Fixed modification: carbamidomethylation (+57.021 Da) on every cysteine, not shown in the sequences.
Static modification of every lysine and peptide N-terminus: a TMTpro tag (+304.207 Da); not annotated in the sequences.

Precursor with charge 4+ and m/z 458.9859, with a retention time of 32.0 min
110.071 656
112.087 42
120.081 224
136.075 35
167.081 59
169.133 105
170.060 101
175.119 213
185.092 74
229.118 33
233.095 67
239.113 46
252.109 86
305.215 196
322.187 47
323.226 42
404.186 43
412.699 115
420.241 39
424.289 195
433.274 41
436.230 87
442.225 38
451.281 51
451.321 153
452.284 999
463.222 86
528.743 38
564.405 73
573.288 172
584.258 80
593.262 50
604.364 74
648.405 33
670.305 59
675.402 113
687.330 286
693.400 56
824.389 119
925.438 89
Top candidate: FPVEMTHNHNFR (high, 99%)
Mods: only the fixed ones; Precursor error: +1.8 ppm; Share of listed intensity explained: 79%; Bond coverage: 10 of 11; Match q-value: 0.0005; Protein match: Heparin cofactor 2 (SERPIND1, P05546); Position in protein: 303-314; Protein's organism: Homo sapiens; Measured neutral mass: 1831.914 Da
Matched peaks: imm. H 110.071, imm. R-NH3 112.087, imm. F 120.081, y(1) 175.119, internal-VE 229.118, internal-MT 233.095, internal-TH 239.113, internal-HN 252.109, intact tag 305.215, y(2) 322.187, y(6)-NH3++ 404.186, y(6)++ 412.699, a(1) 424.289, y(3) 436.230, b(1) 452.284, y(7)++ 463.222, y(8)++ 528.743, y(4) 573.288, y(9)-H2O++ 584.258, y(9)++ 593.262, b(3) 648.405, y(5)-NH3 670.305, y(5) 687.330, y(6) 824.389, y(7) 925.438

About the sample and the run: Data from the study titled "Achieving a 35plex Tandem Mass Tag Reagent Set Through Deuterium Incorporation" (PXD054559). The sample is from Homo sapiens. Conditions of this sample: material: cells. Protease: trypsin. Fragment ions were generated by HCD.